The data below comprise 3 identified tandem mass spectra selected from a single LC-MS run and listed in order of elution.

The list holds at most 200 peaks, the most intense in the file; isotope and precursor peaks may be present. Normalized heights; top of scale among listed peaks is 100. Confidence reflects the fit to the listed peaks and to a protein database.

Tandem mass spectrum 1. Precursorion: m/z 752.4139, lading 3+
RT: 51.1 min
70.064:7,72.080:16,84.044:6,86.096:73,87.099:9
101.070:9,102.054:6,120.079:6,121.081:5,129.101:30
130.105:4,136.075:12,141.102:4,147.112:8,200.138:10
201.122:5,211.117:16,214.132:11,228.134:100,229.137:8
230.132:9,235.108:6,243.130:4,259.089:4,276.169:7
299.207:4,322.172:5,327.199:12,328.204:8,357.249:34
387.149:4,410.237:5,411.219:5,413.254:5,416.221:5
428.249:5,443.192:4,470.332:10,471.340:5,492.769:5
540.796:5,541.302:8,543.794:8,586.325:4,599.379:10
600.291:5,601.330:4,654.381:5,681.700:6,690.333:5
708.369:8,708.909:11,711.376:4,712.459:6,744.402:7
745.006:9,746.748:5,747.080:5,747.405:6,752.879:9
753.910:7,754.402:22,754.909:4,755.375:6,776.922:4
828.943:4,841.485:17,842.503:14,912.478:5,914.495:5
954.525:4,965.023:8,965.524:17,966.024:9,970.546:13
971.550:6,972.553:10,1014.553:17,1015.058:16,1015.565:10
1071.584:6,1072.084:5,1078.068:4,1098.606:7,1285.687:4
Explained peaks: y1 +K = 147.112 | y3 +PL = 357.249 | y4 +L = 470.332 | y5 +E = 599.379 | y6 +I = 712.459 | y7 +E = 841.485 | y8 +E = 970.546 | y9 +Q = 1098.606 | y15^2+ = 776.922 | y17^2+ +FK = 914.495 | y18^2+ +T = 965.023 | y19^2+ +V = 1014.553 | y20^2+ +N = 1071.584 | b2 +IN = 228.134 | b3 +V = 327.199 | b4 +T = 428.249 | b9 = 972.553 | b11^2+ +GG = 543.794 | b13 +AQ = 1285.687 | b16^2+ +EEI = 828.943 | y1-18 = 129.101 | y9-18^2+ = 540.796 | y9-17^2+ = 541.302 | b4-18 = 410.237 | b4-17 = 411.219 | b9-18 = 954.525 | a2 = 200.138 | a3 = 299.207 | precursor-17^3+ = 746.748 | internal VT = 201.122 | internal FK = 276.169 | internal QEE = 387.149 | imm P = 70.064 | imm V = 72.080 | imm E-18 = 84.044 | imm L/I = 86.096 | imm Q = 101.070 | imm E = 102.054 | imm F = 120.079 | imm L/I M+1 = 87.099 | y1-18 M+1 = 130.105 | b2 M+1 = 229.137 | y4 M+1 = 471.340 | precursor-17^3+ M+1 = 747.080 | y18^2+ M+1 = 965.524 | y18^2+ M+2 = 966.024 | y8 M+1 = 971.550 | y19^2+ M+1 = 1015.058 | y19^2+ M+2 = 1015.565 | y20^2+ M+1 = 1072.084
First choice: INVTFKPATGGAQEEIELPLK
Est. probability: 0.99
Formula: C102H167N25O32
Intensity explained: 71%
Protein's organism: Pseudomonas taiwanensis

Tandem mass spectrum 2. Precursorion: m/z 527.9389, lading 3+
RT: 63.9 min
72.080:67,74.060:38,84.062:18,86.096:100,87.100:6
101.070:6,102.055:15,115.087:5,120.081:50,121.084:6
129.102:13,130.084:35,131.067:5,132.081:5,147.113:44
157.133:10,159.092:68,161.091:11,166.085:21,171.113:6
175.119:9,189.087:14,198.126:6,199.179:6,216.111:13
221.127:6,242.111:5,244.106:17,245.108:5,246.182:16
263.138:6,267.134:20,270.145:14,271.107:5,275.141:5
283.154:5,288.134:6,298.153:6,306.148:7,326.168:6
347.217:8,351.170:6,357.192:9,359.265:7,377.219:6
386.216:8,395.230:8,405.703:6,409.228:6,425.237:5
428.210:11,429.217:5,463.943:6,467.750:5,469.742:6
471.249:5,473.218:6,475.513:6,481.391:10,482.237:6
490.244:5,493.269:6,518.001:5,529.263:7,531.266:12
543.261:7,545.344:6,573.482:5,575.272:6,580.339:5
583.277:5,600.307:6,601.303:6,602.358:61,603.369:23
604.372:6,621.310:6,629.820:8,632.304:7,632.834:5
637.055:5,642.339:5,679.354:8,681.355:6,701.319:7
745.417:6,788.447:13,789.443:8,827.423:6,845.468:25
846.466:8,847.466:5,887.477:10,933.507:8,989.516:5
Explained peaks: y1 +K = 147.113 | y1^2+ = 74.060 | y2 +V = 246.182 | y3 +L = 359.265 | y4 +W = 545.344 | y5 +G = 602.358 | y6 +W = 788.447 | y7 +G = 845.468 | y9 +GS = 989.516 | b2 +TS = 189.087 | y1-18 = 129.102 | y1-17 = 130.084 | y6-17^2+ = 386.216 | b3-18 = 270.145 | b5-18 = 428.210 | b6-18 = 575.272 | b7-18 = 632.304 | a2 = 161.091 | internal GW-28 = 216.111 | internal GW = 244.106 | internal GWL = 357.192 | imm V = 72.080 | imm L/I = 86.096 | imm F = 120.081 | imm W = 159.092 | imm L/I M+1 = 87.100 | imm F M+1 = 121.084 | internal GW M+1 = 245.108 | b5-18 M+1 = 429.217 | y6 M+1 = 789.443 | y7 M+1 = 846.466 | y7 M+2 = 847.466
First choice: TSVGTFGSGWGWLVK
Est. probability: 0.99
Formula: C75H108N18O20
Intensity explained: 60%
Protein's organism: Pseudomonas taiwanensis

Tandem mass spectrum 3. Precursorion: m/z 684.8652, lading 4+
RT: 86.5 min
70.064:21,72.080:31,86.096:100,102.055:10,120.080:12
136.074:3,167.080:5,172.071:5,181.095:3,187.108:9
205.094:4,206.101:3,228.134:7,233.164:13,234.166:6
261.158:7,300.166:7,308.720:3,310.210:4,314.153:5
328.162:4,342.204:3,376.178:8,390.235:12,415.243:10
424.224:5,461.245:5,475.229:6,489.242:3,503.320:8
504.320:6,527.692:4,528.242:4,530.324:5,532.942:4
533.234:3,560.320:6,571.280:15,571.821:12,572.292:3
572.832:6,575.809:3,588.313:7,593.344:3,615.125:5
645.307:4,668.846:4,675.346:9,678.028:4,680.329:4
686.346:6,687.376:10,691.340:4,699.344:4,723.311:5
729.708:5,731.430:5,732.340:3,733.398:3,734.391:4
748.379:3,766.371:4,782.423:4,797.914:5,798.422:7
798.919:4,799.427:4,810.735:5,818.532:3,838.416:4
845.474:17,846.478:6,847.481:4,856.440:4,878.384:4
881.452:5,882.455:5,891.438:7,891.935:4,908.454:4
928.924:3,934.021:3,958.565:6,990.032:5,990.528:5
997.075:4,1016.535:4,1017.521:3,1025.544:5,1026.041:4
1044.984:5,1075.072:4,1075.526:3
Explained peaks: y4 = 390.235 | y5 +I = 503.320 | y7 +DL = 731.430 | y8 +N = 845.474 | y9 +I = 958.565 | y11^2+ +PS = 571.821 | y19^2+ = 990.032 | y20^2+ +A = 1025.544 | y21^2+ +V = 1075.072 | b2 +IF = 261.158 | b5 +GGN = 489.242 | b6 +V = 588.313 | b7 +V = 687.376 | b15^2+ = 733.398 | b16^2+ +E = 797.914 | y4-17^2+ = 187.108 | y20-18^2+ = 1016.535 | b3-18 = 300.166 | b6-17 = 571.280 | b18-17^2+ = 881.452 | a2 = 233.164 | a6 = 560.320 | internal GN = 172.071 | internal IN = 228.134 | internal GGNV = 328.162 | internal DLI = 342.204 | imm P = 70.064 | imm V = 72.080 | imm L/I = 86.096 | imm E = 102.055 | imm F = 120.080 | b16^2+ M+1 = 798.422 | b16^2+ M+2 = 798.919 | b16^2+ M+3 = 799.427 | y8 M+1 = 846.478 | y8 M+2 = 847.481 | y19^2+ M+1 = 990.528 | y20^2+ M+1 = 1026.041
First choice: IFGGNVVAAISHLGEEPSINDLIGSVK
Est. probability: 0.90
Formula: C122H198N32O39
Intensity explained: 62%
Protein's organism: Pseudomonas taiwanensis

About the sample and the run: Material from Pseudomonas taiwanensis was analysed. The study tests whether the three respiratory-chain NADH dehydrogenases of the obligate aerobe Pseudomonas taiwanensis are essential, and how knocking out their genes affects physiology and metabolism. Proteomes of wild type and knockout strains were sampled at early, mid and late exponential growth. Enzyme used for proteolysis: trypsin. Spectra from 6550 iFunnel Q-TOF LC/MS.